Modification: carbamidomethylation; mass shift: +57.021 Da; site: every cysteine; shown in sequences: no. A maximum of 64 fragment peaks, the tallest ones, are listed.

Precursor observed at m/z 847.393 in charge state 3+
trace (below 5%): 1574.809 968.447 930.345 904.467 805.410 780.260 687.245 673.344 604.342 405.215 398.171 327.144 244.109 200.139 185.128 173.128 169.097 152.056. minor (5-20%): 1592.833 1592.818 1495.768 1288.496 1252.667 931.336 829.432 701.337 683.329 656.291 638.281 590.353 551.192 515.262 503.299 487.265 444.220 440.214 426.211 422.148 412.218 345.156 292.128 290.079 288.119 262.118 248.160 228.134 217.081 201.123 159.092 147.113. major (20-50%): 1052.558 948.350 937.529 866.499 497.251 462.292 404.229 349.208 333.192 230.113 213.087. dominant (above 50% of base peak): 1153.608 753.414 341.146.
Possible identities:
1. FNCEN[+0.9840]GGPAPDQVTDAIYQITTK 95%
Modified residues: deamidation on N5
Elemental formula: C109H166N28O40S
Calculated monoisotopic mass: 2539.1537 Da
Protein's organism: Caenorhabditis elegans
Precursor neutral mass: 2539.157 Da
Peak identities:
ion	m/z
y10	1153.608
y6	753.414
int(PDQ)	341.146
b9	948.350
y9	1052.558
y7	866.499
y3	349.208
int(PD)	213.087
y8	937.529
y4	462.292
y5	590.353
y1	147.113
int(PDQVTD)	656.291
int(PDQV)	440.214
int(YQ)	292.128
y11	1252.667
y14	1592.818
b3	422.148
b2	262.118
y2	248.160
b4	551.192
int(TDA)	288.119
int(TD)	217.081
int(QV)	228.134
b12	1288.496
int(VT)	201.123
y13	1495.768
int(CE)	290.079
b7	780.260
b9-H2O	930.345
int(PA)	169.097
int(VT-CO)	173.128
y14-H2O	1574.809
b2-H2O	244.109
int(IYQ)	405.215
int(QV-CO)	200.139
int(AI)	185.128

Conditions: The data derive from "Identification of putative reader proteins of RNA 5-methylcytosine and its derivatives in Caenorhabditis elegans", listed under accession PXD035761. The material is from Caenorhabditis elegans. Conditions of this sample: material: whole worm lysate, RNA bait pulldown; time: gravid adult; medium: NGM plates with E. coli HB101. The digest was prepared with trypsin. MS instrument: Q Exactive. Peaks come from MaxQuant's processed lists, in which most multiply charged fragments are given as 1+.